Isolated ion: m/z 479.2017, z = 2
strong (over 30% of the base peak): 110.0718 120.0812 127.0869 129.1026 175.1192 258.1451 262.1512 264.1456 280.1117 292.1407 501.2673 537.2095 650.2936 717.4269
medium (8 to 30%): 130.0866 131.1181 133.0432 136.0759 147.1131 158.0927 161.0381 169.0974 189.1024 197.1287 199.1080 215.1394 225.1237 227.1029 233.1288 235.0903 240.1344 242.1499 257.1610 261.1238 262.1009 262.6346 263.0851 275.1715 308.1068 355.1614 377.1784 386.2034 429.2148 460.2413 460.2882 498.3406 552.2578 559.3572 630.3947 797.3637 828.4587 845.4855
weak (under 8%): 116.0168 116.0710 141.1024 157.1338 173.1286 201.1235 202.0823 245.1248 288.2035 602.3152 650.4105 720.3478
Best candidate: C[+57.0215]FIC[+57.0215]DSR (tentative, 50%) / C[+57.0215]FLC[+57.0215]DSR (tentative, 50%)
Observed mass: 956.389 Da
Ion assignments (best match): {"imm(F)": 120.0812, "a1": 133.0432, "y1-NH3": 158.0927, "y1": 175.1192, "y2-NH3": 245.1248, "y2": 262.1512, "a2": 280.1117, "b2": 308.1068, "y3": 377.1784, "y4": 537.2095, "y5": 650.2936, "y6": 797.3637}
Likely co-fragmented peptide: IQSAVATLR [z=2] - b2 242.1499, y2 288.2035, y4 460.2882, y5 559.3572, y6 630.3947, y7 717.4269, y8 845.4855

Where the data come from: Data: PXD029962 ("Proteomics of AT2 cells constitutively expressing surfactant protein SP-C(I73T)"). Species: Mus musculus. Sample conditions: strain: C57BL/6J; material: isolated lung alveolar type 2 cells; genotype: Sftpc I73T knock-in (I73T/CreERT). Digestion protease: trypsin. Fragment spectra were generated by HCD and measured on Q Exactive HF.